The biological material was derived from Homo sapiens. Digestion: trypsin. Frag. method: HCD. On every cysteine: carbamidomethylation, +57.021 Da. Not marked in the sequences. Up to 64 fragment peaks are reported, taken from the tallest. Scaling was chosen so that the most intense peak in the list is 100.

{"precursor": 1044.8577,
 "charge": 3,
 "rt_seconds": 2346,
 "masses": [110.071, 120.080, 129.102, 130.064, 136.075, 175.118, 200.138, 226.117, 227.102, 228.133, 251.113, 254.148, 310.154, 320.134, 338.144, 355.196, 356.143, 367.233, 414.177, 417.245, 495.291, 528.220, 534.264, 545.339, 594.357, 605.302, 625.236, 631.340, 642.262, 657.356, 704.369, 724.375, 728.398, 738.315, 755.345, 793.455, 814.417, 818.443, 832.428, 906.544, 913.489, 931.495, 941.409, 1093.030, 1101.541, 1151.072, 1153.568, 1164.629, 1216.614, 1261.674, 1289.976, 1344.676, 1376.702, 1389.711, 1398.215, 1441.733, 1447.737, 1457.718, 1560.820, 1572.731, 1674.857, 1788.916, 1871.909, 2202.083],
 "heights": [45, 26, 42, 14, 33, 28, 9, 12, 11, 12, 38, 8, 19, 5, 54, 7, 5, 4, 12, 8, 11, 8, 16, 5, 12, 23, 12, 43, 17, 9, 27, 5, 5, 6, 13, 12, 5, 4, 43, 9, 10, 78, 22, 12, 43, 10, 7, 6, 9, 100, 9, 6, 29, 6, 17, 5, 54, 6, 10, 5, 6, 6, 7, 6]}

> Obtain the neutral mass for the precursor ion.
A neutral mass of 3131.551 Da follows from (m/z − 1.00728) × 3.

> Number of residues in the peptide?
Length: 28 residues.

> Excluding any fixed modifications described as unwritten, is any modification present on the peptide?
The answer is yes: acetylation on the N-terminus.

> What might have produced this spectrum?
[+42.0106]-AHSPVAVQVPGMQNNIADPEELFTKLER
Estimated probability: 99%

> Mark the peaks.
110.071 [imm(H)], 120.080 [imm(F)], 175.118 [y1+], 200.138 [int. VQ-CO], 227.102 [int. PE], 228.133 [int. VQ], 251.113 [b2+], 254.148 [int. VPG], 310.154 [a3+], 320.134 [b3-H2O+], 338.144 [b3+], 355.196 [int. SPVA], 356.143 [int. PEE], 367.233 [int. PVAV], 414.177 [int. PGMQ], 417.245 [y3+], 495.291 [int. PVAVQ], 528.220 [int. PGMQN], 534.264 [b5+], 545.339 [y4+], 594.357 [int. PVAVQV], 605.302 [b6+], 631.340 [y10++], 642.262 [int. PGMQNN], 704.369 [b7+], 724.375 [y12++], 793.455 [y6+], 814.417 [b8-H2O+], 832.428 [b8+], 906.544 [y7+], 913.489 [b9-H2O+], 931.495 [b9+], 1093.030 [y19-NH3++], 1101.541 [y19++], 1151.072 [y20++], 1164.629 [y9+], 1216.614 [b12+], 1261.674 [y10+], 1344.676 [b13+], 1376.702 [y11+], 1389.711 [y25-NH3++], 1398.215 [y25++], 1441.733 [y26++], 1447.737 [y12+], 1560.820 [y13+], 1674.857 [y14+], 1788.916 [y15+], 1871.909 [b18+], 2202.083 [y19+]

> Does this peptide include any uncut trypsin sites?
The count is 1, after K25.